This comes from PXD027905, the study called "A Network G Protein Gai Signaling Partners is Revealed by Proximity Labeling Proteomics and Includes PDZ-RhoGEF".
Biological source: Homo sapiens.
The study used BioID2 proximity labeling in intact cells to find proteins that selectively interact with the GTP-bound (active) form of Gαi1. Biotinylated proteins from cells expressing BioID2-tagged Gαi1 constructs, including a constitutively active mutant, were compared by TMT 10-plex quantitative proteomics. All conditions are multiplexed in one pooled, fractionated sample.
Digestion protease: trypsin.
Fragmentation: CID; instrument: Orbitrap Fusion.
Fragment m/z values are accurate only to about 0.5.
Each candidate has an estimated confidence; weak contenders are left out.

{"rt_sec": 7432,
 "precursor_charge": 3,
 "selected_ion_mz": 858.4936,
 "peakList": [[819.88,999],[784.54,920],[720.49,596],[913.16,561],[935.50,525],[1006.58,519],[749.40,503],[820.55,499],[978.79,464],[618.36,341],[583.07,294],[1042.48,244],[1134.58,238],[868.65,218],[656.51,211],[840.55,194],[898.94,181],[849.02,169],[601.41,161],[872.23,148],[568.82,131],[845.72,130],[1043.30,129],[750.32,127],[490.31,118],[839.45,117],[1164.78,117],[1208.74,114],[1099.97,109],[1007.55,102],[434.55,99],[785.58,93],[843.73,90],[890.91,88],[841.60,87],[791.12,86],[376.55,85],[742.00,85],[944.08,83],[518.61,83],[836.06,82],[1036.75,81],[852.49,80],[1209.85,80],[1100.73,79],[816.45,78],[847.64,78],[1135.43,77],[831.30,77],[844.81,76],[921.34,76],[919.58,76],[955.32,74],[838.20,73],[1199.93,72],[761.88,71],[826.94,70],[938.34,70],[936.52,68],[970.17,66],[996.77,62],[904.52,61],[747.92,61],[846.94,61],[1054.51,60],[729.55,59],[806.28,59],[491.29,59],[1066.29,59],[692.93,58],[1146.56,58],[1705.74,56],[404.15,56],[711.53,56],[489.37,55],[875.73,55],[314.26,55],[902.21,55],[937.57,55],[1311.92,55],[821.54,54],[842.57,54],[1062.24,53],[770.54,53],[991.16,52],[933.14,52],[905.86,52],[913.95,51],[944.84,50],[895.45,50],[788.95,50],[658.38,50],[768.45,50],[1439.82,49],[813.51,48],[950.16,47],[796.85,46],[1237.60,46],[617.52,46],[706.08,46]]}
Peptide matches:
#1 [TMT6plex]-AK[TMT6plex]PIPAQFQQAWMQNK[TMT6plex], very high, 99%
Calculated monoisotopic mass: 2572.4557 Da; Share of listed intensity explained: 58%; Protein match: pre-mRNA 3' end processing protein WDR33 (WDR33, Q9C0J8); Protein positions: 497-512; Taxon: Homo sapiens; Residues the ladder does not order: A1-K2, P3-I4, P5-A6
Labelled peaks: 490.31 -> y2+; 583.07 -> b7++; 601.41 -> y3-NH3+; 618.36 -> y3+; 656.51 -> b8++; 658.38 -> b2+; 720.49 -> b9++; 749.40 -> y4+; 750.32 -> y4+ isotope; 784.54 -> b10++; 819.88 -> b11++; 840.55 -> a4+; 852.49 -> precursor-H2O+++; 868.65 -> b4+; 913.16 -> b12++; 935.50 -> y5+; 936.52 -> y5+ isotope; 978.79 -> b13++; 1006.58 -> y6+; 1007.55 -> y6+ isotope; 1036.75 -> b6+; 1042.48 -> b14++; 1099.97 -> b15++; 1134.58 -> y7+; 1135.43 -> y7+ isotope; 1164.78 -> b7+; 1311.92 -> b8+; 1439.82 -> b9+